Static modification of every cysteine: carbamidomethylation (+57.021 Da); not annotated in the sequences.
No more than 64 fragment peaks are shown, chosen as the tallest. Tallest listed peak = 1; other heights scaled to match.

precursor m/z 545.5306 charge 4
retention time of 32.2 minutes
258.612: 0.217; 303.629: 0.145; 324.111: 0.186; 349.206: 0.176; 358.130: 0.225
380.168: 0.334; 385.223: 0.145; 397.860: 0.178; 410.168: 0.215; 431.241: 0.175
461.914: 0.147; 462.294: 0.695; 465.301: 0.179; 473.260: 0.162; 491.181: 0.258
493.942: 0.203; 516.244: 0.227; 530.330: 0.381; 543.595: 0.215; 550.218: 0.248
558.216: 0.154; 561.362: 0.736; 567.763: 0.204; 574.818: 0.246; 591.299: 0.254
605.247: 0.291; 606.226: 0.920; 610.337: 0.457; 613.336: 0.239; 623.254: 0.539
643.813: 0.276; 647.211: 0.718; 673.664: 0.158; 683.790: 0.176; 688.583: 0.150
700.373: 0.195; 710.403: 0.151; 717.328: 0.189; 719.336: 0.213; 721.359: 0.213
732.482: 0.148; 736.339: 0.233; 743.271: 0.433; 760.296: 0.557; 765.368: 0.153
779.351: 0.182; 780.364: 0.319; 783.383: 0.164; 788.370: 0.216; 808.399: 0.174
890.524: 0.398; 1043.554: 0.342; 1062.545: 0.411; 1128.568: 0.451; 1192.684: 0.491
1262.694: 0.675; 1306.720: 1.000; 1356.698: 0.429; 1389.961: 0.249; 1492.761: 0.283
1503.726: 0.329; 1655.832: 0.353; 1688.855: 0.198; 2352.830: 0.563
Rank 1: QHNQDLINSSKDLTVLTTK, carrying an aluminium ion in place of three protons (+23.958 Da) at an undetermined site [high, 90%]
What each peak is: 1306.720 -> y12; 561.362 -> y5; 647.211 -> b5; 462.294 -> y4; 760.296 -> b6; 1192.684 -> y11; 743.271 -> b6-17; 890.524 -> y8; 380.168 -> b3; 324.111 -> b5^2+; 349.206 -> y3; 710.403 -> y13^2+

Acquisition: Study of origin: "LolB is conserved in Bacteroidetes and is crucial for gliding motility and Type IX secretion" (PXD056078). The analysed material came from Flavobacterium johnsoniae. Protease used: trypsin. Which instrument? timsTOF Pro.